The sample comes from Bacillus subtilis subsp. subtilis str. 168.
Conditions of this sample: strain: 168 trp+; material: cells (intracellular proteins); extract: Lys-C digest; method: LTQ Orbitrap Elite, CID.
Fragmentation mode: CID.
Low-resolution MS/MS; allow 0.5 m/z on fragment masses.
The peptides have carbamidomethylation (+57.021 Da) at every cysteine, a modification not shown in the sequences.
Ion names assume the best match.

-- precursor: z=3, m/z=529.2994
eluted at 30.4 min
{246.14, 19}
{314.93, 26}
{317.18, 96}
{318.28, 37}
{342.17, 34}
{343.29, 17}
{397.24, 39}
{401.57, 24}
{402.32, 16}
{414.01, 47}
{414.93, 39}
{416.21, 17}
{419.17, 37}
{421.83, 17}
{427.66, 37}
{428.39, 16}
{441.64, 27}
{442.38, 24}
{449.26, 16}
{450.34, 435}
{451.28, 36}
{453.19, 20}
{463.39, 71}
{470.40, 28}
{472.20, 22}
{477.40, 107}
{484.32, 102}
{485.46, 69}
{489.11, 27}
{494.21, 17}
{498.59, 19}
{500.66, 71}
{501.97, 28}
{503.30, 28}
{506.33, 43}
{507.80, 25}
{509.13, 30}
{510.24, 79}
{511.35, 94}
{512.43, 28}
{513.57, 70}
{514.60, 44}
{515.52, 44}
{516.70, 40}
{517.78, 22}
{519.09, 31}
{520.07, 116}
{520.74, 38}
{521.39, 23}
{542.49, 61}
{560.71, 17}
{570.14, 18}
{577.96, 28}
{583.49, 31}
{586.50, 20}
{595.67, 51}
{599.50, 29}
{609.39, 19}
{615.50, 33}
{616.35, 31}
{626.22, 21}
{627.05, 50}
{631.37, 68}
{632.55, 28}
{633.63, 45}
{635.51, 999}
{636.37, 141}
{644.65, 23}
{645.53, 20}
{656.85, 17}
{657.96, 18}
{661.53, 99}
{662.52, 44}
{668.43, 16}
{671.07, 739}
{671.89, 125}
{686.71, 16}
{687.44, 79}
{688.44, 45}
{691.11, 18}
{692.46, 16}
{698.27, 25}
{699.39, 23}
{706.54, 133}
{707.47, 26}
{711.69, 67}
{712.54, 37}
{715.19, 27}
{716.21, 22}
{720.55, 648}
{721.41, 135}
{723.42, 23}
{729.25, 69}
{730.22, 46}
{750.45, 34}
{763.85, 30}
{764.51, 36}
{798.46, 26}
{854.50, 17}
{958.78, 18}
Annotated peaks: 317.18 y3 +AVK, 503.30 y5 +AD, 687.44 y7 +AL, 472.20 b4, 450.34 b8²⁺, 635.51 b12²⁺, 671.07 b13²⁺ +A, 720.55 b14²⁺ +V, 706.54 y14-H2O²⁺, 688.44 y7 isotope
Match: RAMLRGVDALADAVK [99%]
Formula: C67H120N22O20S
Monoisotopic mass: 1584.8770 Da
Precursor mass error: -0.4 ppm
From protein: Chaperonin GroEL (groEL, P28598)
Location: 13-27
Protein's organism: Bacillus subtilis
Precursor neutral mass: 1584.876 Da